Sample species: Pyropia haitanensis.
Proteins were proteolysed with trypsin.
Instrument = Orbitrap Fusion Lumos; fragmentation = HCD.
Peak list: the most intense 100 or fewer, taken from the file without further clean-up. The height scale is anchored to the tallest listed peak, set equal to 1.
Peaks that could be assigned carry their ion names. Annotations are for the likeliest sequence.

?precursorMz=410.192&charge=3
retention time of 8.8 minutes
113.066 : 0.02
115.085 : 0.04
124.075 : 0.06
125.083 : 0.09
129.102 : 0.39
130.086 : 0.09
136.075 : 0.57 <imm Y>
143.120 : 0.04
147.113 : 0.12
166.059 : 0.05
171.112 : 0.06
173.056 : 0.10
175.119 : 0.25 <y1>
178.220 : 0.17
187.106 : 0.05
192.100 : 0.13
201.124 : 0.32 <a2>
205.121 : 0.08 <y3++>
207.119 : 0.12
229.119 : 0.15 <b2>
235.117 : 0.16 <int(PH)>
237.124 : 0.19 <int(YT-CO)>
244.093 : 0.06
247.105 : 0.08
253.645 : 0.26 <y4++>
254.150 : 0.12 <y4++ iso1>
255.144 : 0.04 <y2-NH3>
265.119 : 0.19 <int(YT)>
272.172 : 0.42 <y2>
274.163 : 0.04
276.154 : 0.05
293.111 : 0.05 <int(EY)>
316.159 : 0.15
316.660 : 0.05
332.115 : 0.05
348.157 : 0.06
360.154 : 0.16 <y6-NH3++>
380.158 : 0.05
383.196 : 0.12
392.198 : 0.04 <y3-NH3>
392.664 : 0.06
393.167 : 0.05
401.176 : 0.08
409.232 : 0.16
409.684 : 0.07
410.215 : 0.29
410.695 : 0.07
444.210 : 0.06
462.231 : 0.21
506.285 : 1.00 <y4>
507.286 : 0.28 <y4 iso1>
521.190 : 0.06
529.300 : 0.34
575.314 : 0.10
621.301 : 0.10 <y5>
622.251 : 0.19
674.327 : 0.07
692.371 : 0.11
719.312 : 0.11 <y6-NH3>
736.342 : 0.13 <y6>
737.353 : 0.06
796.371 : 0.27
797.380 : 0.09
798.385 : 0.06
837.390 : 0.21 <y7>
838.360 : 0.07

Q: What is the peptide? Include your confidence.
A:
- VEYTDDPHPR (0.99)